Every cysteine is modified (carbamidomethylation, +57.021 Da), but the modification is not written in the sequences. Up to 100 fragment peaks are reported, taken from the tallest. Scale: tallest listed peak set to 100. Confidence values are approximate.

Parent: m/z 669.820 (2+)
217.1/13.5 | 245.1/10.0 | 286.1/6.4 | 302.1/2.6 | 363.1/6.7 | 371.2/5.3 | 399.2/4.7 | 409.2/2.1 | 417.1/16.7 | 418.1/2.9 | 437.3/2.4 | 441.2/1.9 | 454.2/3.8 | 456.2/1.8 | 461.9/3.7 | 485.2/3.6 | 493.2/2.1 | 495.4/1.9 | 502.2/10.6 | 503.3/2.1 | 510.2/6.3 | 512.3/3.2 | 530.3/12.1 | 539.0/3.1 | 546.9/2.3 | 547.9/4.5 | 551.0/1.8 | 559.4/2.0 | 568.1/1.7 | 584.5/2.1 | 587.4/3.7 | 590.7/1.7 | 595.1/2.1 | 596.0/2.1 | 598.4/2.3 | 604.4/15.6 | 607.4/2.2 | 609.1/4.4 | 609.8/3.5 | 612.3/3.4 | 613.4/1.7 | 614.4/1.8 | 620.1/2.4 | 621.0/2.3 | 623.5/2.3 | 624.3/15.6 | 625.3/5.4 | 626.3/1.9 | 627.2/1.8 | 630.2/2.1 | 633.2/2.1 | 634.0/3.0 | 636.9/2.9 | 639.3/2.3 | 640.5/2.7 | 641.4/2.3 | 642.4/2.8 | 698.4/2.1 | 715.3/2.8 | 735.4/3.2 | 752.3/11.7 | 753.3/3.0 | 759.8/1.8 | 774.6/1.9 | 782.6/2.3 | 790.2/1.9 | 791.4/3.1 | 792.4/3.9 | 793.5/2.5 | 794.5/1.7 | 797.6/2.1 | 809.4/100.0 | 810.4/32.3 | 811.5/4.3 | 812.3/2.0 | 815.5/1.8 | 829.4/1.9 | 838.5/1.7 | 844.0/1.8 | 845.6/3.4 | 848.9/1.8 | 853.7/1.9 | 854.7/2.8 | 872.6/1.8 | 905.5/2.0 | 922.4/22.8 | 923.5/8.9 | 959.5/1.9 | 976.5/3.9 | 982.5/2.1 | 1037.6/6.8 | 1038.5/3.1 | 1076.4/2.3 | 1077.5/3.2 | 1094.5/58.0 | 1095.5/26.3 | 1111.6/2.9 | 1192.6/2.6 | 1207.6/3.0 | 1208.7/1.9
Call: MLGDIGQNFSEK
Conf.: 99%
PTMs: none
Elemental formula: C57H91N15O20S
Matched intensity: 71%
Backbone bonds with an ion: 10 of 11
Protein match: Uncharacterized protein (mhp107, Q601U4)
Protein positions: 300-311
Organism: Mesomycoplasma hyopneumoniae
Order not shown by the fragments: S10-E11
Peak annotations: 809.4: y7, 1094.5: y10, 810.4: y7 isotope, 1095.5: y10 isotope, 922.4: y8, 417.1: b4, 604.4: y11^2+, 624.3: y5, 217.1: a2, 530.3: b5, 752.3: y6, 502.2: a5, 245.1: b2, 923.5: y8 isotope, 363.1: y3, 510.2: y4, 625.3: y5 isotope, 399.2: b4-H2O, 976.5: b9, 792.4: y7-NH3, 587.4: b6, 512.3: b5-H2O, 1077.5: y10-NH3, 791.4: y7-H2O, 753.3: y6 isotope, 1207.6: y11, 418.1: b4 isotope, 715.3: b7, 1192.6: b11, 302.1: b3, 793.5: y7-NH3 isotope, 1076.4: y10-H2O, 493.2: y4-NH3, 1208.7: y11 isotope

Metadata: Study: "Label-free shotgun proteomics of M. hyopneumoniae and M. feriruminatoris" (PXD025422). Organisms in this study: Mesomycoplasma hyopneumoniae 232 and Mycoplasma feriruminatoris. The sample: strain: 232; material: cells; medium: Hayflick medium without glucose with 0.5% sodium pyruvate; time: 48 h growth. Digestion enzyme: trypsin. MS/MS on LTQ Orbitrap Velos, fragmentation by CID. MS2 resolution: low (0.5 m/z tolerance).